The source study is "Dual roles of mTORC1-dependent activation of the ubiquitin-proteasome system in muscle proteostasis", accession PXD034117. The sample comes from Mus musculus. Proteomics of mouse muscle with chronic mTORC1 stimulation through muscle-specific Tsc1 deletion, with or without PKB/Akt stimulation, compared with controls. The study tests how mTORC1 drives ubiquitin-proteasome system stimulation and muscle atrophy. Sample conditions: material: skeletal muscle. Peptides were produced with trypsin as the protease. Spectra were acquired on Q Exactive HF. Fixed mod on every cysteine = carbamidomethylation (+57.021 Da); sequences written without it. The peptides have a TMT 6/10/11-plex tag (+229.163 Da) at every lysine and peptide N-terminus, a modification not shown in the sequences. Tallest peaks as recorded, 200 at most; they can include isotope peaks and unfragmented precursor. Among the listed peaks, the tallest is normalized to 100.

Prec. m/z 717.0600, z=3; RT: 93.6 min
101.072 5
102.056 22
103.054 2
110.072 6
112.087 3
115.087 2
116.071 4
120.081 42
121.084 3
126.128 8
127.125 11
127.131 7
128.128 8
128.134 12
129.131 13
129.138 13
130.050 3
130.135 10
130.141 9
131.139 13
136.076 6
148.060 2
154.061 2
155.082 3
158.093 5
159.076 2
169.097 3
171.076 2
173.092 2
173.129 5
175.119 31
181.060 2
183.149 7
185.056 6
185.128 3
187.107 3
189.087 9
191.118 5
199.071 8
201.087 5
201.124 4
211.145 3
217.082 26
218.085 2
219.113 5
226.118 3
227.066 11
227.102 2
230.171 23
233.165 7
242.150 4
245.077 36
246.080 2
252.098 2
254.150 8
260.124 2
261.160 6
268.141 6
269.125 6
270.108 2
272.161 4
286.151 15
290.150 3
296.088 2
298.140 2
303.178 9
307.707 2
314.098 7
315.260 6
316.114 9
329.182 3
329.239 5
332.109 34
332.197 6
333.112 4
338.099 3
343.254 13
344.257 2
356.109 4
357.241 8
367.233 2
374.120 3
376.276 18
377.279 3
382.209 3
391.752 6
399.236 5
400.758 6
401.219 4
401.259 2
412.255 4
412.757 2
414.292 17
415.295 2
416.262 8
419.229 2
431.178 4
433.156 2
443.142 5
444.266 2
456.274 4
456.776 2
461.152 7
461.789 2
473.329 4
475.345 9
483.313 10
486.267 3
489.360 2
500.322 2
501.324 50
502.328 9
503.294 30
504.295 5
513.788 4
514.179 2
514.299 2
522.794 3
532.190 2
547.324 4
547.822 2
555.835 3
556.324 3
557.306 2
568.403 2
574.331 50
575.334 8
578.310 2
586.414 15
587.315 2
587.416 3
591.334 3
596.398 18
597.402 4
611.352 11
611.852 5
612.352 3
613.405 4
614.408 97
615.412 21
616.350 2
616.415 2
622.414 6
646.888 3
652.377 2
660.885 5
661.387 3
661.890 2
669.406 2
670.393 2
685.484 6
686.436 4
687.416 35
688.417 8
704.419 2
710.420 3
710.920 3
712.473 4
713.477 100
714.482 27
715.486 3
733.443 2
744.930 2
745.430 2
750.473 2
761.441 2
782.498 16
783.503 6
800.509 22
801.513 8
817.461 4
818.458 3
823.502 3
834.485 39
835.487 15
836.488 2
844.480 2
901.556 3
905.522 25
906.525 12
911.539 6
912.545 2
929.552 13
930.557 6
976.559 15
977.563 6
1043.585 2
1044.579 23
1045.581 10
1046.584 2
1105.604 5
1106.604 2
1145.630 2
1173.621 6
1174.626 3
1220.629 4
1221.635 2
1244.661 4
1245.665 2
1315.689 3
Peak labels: y1 at 175.12, y2 at 303.18, y3 at 416.26, y4 at 503.29, y5 at 574.33, y6 at 687.42, y7 at 834.49, y8 at 905.52, y9 at 976.56, y10 at 1105.60, y11 at 1220.63, b1 at 343.25, b2 at 414.29, b3 at 501.32, b4 at 614.41, b5 at 713.48, b6 at 800.51, b7 at 929.55, b8 at 1044.58, b9 at 1173.62, b10 at 1244.66, b11 at 1315.69, y1-NH3 at 158.09, y2-NH3 at 286.15, y3-NH3 at 399.24, y4-NH3 at 486.27, y5-H2O at 556.32, y5-NH3 at 557.31, y6-H2O at 669.41, y6-NH3 at 670.39, y7-NH3 at 817.46, b3-H2O at 483.31, b4-H2O at 596.40, b6-H2O at 782.50, b7-H2O at 911.54, a1 at 315.26, a3 at 473.33, a4 at 586.41, a5 at 685.48, a7 at 901.56, a9 at 1145.63, AS internal at 159.08, VS-H2O internal at 169.10, EA-CO internal at 173.09, SL-CO internal at 173.13, LA internal at 185.13, VS internal at 187.11, SE-CO internal at 189.09, AF-CO internal at 191.12, SE-H2O internal at 199.07, EA internal at 201.09, SL internal at 201.12, SE internal at 217.08, AF internal at 219.11, ED-H2O internal at 227.07, FL-CO internal at 233.17, LQ internal at 242.15, ED internal at 245.08, ASL-H2O internal at 254.15, FL internal at 261.16, ASL internal at 272.16, AAF internal at 290.15, SED-H2O internal at 314.10, DEA internal at 316.11, SLQ internal at 329.18, SED internal at 332.11, AFL internal at 332.20, EDE-H2O internal at 356.11, EDE internal at 374.12, FLAS internal at 419.23, VSED internal at 431.18, SEDE internal at 461.15, immonium Q at 101.07, immonium E at 102.06, immonium R-NH3 at 112.09, immonium F at 120.08, intact tag at 230.17, tag reporter at 126.13, tag reporter at 127.13, tag reporter at 127.13, tag reporter at 128.13, tag reporter at 128.13, tag reporter at 129.13, tag reporter at 129.14, tag reporter at 130.14, tag reporter at 130.14, tag reporter at 131.14, immonium F iso1 at 121.08, SE internal iso1 at 218.09, ED internal iso1 at 246.08, SED internal iso1 at 333.11, b1 iso1 at 344.26, b2 iso1 at 415.30, b3 iso1 at 502.33, y4 iso1 at 504.30, y5 iso1 at 575.33, a4 iso1 at 587.42, b4-H2O iso1 at 597.40, b4 iso1 at 615.41, b4 iso2 at 616.42, y6 iso1 at 688.42, b5 iso1 at 714.48, b5 iso2 at 715.49, b6-H2O iso1 at 783.50, b6 iso1 at 801.51, y7-NH3 iso1 at 818.46, y7 iso1 at 835.49, y7 iso2 at 836.49, y8 iso1 at 906.53, b7-H2O iso1 at 912.55, b7 iso1 at 930.56, y9 iso1 at 977.56, b8 iso1 at 1045.58, b8 iso2 at 1046.58, y10 iso1 at 1106.60, b9 iso1 at 1174.63, y11 iso1 at 1221.64, b10 iso1 at 1245.67
Shortlist: {"IASLVSEDEAAFLASLQR": "probable, 90%"}
Modifications: only the fixed ones
Molecular formula: C92[13C]4H158N23[15N]O31
Error: -2.2 ppm
Share of listed intensity explained: 83%
Backbone bonds with an ion: 17 of 17
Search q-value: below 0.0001
Protein's organism: Mus musculus
Precursor neutral mass: 2148.158 Da
Residues whose order the peaks leave open: none